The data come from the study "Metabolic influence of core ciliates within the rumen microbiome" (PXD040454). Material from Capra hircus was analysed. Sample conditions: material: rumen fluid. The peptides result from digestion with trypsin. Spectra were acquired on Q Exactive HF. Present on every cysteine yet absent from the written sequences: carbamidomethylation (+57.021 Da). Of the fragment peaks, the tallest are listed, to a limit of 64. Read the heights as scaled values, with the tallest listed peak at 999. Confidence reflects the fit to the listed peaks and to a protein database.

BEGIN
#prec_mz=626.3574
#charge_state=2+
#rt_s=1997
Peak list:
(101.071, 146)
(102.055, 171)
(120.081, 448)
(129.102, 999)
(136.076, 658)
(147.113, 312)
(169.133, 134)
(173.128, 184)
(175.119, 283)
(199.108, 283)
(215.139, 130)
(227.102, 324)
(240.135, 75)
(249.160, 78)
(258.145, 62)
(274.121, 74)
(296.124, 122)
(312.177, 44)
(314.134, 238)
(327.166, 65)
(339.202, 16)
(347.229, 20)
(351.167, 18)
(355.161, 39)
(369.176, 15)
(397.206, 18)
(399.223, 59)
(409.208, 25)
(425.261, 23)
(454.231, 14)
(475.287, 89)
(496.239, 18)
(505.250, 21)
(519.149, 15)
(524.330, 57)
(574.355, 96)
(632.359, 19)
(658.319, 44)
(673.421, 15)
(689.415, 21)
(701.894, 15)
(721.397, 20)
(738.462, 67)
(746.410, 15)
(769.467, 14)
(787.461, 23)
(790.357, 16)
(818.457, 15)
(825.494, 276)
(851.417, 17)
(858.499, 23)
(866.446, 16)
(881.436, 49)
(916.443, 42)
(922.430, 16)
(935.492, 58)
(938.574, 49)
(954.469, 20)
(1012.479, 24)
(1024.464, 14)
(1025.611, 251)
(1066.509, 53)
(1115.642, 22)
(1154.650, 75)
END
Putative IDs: {"PESISLTVLHR": "99%"}
Chemical formula: C55H94N16O17
Error: +1.6 ppm
Matched intensity: 35%
Cleavages seen: 9 of 10
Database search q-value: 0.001
Neutral mass: 1250.700 Da
Order taken from the database: L6-T7
Ions assigned: {"E immonium": 102.055, "y1": 175.119, "a2": 199.108, "b2": 227.102, "b3-H2O": 296.124, "y2": 312.177, "b3": 314.134, "b4-H2O": 409.208, "y3": 425.261, "b5-H2O": 496.239, "y4": 524.330, "y6": 738.462, "y7": 825.494, "y8": 938.574, "y9": 1025.611, "y10": 1154.650}